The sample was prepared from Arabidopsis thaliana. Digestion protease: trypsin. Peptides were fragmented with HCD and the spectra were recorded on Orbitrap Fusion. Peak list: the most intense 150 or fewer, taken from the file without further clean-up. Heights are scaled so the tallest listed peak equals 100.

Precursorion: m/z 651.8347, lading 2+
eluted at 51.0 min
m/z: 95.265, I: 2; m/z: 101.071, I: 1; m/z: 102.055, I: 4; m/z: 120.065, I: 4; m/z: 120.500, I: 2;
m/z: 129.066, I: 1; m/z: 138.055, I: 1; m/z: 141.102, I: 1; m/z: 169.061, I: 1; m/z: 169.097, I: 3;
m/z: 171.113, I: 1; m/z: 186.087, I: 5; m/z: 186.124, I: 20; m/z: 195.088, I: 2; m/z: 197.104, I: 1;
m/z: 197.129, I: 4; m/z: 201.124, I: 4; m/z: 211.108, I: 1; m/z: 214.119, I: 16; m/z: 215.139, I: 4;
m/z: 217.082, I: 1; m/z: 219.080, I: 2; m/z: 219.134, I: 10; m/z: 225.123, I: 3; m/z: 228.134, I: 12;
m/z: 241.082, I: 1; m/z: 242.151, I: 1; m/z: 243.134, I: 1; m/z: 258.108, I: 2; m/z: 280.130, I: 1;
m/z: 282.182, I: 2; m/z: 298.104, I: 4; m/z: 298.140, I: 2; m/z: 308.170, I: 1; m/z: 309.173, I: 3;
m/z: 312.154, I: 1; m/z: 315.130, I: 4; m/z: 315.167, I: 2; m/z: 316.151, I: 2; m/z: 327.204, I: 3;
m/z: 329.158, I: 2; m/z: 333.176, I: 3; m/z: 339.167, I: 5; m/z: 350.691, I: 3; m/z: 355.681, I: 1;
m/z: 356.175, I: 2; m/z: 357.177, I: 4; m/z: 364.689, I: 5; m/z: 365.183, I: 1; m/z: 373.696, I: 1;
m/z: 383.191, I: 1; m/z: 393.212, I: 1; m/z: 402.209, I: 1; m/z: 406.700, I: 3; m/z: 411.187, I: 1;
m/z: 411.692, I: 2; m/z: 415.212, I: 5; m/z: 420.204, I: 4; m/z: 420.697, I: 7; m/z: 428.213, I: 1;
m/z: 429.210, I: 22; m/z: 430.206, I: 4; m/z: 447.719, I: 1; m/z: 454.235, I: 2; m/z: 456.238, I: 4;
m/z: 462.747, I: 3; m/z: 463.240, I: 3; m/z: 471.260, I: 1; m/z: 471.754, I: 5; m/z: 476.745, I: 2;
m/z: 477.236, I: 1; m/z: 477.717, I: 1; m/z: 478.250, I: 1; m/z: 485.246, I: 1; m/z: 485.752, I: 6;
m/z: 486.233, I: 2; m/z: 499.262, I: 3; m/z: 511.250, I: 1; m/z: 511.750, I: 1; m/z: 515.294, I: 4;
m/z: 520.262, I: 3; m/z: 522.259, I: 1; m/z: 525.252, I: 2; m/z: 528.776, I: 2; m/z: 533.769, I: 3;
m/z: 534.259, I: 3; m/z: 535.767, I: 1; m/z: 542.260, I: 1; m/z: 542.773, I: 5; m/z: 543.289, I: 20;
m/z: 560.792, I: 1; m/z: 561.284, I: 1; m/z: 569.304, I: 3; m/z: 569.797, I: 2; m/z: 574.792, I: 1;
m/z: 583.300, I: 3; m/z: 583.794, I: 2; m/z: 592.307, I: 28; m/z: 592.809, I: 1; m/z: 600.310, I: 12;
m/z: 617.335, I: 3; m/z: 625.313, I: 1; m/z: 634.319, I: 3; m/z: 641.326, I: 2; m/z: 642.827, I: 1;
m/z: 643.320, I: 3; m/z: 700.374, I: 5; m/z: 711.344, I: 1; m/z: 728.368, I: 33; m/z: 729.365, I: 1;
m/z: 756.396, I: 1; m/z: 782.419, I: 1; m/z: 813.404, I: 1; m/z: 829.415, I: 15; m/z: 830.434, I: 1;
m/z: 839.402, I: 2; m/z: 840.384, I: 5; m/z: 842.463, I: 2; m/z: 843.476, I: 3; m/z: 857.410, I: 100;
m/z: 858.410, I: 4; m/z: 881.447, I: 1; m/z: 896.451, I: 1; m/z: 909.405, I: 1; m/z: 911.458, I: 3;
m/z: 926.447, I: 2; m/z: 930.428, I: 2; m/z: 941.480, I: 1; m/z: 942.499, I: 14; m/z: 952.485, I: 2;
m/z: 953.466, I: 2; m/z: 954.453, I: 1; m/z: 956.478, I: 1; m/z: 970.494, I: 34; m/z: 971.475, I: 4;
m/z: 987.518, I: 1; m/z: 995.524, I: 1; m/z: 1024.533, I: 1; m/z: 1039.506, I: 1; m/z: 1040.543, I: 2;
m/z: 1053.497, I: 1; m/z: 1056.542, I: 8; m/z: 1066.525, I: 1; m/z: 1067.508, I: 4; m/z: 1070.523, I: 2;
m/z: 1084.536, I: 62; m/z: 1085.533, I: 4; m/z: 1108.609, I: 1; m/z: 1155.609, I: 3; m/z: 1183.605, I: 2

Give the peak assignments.
y1 +T = 120.065, y2 +V = 219.134, y3 +N = 333.176, b3 +GRD = 329.158, b4 +T = 430.206, b5 +L = 543.289, b6 +G = 600.310, b7 +Q = 728.368, b7 2+ = 364.689, b8 +E = 857.410, b8 2+ = 429.210, b9 +I = 970.494, b9 2+ = 485.752, b10 +N = 1084.536, b10 2+ = 542.773, b11 +V = 1183.605, b11 2+ = 592.307, y1-H2O = 102.055, y2-H2O = 201.124, y3-H2O = 315.167, y3-NH3 = 316.151, b2-NH3 = 197.104, b7-NH3 = 711.344, b7-H2O 2+ = 355.681, b7-NH3 2+ = 356.175, b8-H2O = 839.402, b8-NH3 = 840.384, b8-H2O 2+ = 420.204, b8-NH3 2+ = 420.697, b9-H2O = 952.485, b9-NH3 = 953.466, b9-H2O 2+ = 476.745, b9-NH3 2+ = 477.236, b10-H2O = 1066.525, b10-NH3 = 1067.508, b10-H2O 2+ = 533.769, b10-NH3 2+ = 534.259, b11-H2O 2+ = 583.300, b11-NH3 2+ = 583.794, a4 = 402.209, a5 = 515.294, a7 = 700.374, a8 = 829.415, a9 = 942.499, a10 = 1056.542, a11 = 1155.609, parent-H2O 2+ = 642.827, parent-NH3 2+ = 643.320, internal LG = 171.113, internal GQ = 186.087, internal NV-CO = 186.124, internal TL-H2O = 197.129, internal NV = 214.119, internal TL = 215.139, internal DT = 217.082, internal EI-H2O = 225.123, internal IN = 228.134, internal EI = 243.134, internal QE = 258.108, internal GQE = 315.130, internal INV = 327.204, internal EIN-H2O = 339.167, internal EIN = 357.177, internal LGQE = 428.213, immonium Q = 101.071, b11 2+ iso1 = 592.809, b8 iso1 = 858.410, b10 iso1 = 1085.533

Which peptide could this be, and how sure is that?
  GRDTLGQEINVT (prob. 99%)

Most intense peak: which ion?
Peak at m/z 857.410, assigned b8: the first 8 residues (GRDTLGQE), charge 1+.

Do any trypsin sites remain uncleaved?
The count is 1, after R2.